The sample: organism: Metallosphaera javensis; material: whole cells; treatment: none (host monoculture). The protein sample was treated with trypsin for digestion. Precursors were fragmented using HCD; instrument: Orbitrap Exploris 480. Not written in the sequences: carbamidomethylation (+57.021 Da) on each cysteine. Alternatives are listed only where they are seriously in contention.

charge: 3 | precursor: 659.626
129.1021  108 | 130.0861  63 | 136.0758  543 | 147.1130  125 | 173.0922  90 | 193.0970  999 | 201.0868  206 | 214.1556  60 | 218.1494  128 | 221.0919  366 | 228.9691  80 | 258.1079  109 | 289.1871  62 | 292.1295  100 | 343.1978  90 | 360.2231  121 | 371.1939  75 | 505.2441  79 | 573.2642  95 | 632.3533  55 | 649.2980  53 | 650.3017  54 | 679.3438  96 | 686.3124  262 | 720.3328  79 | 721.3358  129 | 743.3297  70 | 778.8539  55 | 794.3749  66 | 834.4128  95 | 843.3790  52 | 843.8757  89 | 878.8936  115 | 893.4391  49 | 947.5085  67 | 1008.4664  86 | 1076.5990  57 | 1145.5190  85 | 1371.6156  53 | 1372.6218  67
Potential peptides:
- GYAEANPEHDVN(deam)GFDAAAK (prob. 0.99)
Modified residues: deamidation on N12; Molecular formula: C85H121N23O32; Cleavages seen: 14 of 18; Order not fixed by the main ion series: G1-Y2, P7-E8, G13-D15
Marked peaks: [(129.1021, "y1-H2O"), (130.0861, "y1-NH3"), (136.0758, "Y immonium"), (147.1130, "y1"), (173.0922, "internal AE-CO"), (193.0970, "a2"), (201.0868, "internal AE"), (218.1494, "y2"), (221.0919, "b2"), (258.1079, "internal DAA"), (289.1871, "y3"), (292.1295, "b3"), (343.1978, "y4-NH3"), (360.2231, "y4"), (573.2642, "y11^2"), (679.3438, "y7"), (686.3124, "y13^2"), (743.3297, "y14^2"), (778.8539, "y15^2"), (794.3749, "y8"), (843.3790, "y16^2"), (843.8757, "y16^2 isotope"), (878.8936, "y17^2"), (893.4391, "y9"), (1008.4664, "y10"), (1145.5190, "y11"), (1371.6156, "y13"), (1372.6218, "y13 isotope")]